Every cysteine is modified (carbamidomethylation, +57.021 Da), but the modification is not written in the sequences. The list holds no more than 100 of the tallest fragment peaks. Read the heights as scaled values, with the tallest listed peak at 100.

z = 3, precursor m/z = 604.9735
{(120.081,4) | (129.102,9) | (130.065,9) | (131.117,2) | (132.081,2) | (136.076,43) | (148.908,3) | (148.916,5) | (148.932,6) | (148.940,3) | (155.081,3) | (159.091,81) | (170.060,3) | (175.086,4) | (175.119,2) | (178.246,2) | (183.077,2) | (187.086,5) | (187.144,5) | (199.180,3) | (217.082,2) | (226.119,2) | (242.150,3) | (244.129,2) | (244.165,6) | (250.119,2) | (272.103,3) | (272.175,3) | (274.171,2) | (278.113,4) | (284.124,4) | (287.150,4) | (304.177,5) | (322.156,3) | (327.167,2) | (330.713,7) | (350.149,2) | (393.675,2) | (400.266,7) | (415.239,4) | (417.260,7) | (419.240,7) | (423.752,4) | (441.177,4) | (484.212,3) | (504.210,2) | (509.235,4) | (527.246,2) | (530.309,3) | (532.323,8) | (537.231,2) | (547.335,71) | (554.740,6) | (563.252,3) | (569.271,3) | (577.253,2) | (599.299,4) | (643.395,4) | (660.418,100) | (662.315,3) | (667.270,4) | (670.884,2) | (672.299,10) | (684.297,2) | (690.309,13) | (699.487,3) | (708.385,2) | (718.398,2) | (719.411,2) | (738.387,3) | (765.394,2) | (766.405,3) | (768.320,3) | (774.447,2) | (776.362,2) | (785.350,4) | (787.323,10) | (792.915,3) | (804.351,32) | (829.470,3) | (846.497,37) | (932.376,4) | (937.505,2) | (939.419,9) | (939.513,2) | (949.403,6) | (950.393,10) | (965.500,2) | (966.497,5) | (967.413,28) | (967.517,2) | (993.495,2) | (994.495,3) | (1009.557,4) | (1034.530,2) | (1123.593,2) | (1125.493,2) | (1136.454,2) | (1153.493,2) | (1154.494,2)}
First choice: [Gln->pyro-Glu]-QATDKYNYWLFRPK
ID confidence: high, 99%
Runners-up: -
PTMs: cyclisation to pyroglutamate on the N-terminus
Elemental formula: C87H121N21O22
Monoisotopic mass: 1811.8995 Da
Precursor mass error: -0.5 ppm
Matched intensity: 78%
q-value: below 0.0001
Measured neutral mass: 1811.899 Da
Residues the ladder does not order: Q1-A2, D4-K5, P13-K14
Marked peaks: 660.418 is y5, 159.091 is W immonium, 547.335 is y4, 136.076 is Y immonium, 846.497 is y6, 804.351 is b7, 967.413 is b8, 690.309 is b6, 672.299 is b6-H2O, 950.393 is b8-NH3, 787.323 is b7-NH3, 129.102 is y1-H2O, 939.419 is a8, 400.266 is y3, 417.260 is internal-LFR, 330.713 is y5++, 244.165 is y2, 949.403 is b8-H2O, 304.177 is internal-FR, 1009.557 is y7, 599.299 is prec-NH3+++, 120.081 is F immonium, 509.235 is b5-H2O, 423.752 is y6++, 415.239 is y6-NH3++, 278.113 is internal-YN, 284.124 is b3, 441.177 is internal-YNY, 643.395 is y5-NH3, 155.081 is a2, 662.315 is a6, 530.309 is y4-NH3, 569.271 is internal-KYNY, 829.470 is y6-NH3, 484.212 is b8++, 322.156 is internal-YW-CO, 183.077 is b2, 274.171 is y4++, 350.149 is internal-YW, 765.394 is y11++, 1123.593 is y8, 250.119 is internal-YN-CO, 244.129 is internal-DK, 1125.493 is a9, 217.082 is internal-TD, 577.253 is b9++, 1154.494 is b9 M+1, 1153.493 is b9, 527.246 is b5, 393.675 is b7-H2O++

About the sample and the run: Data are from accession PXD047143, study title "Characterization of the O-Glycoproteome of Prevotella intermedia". The sample is from Prevotella intermedia ATCC 25611 = DSM 20706. Conditions of this sample: strain: ATCC 25611. Protein cleavage by trypsin. Measurements were performed with Orbitrap Fusion Lumos as the instrument.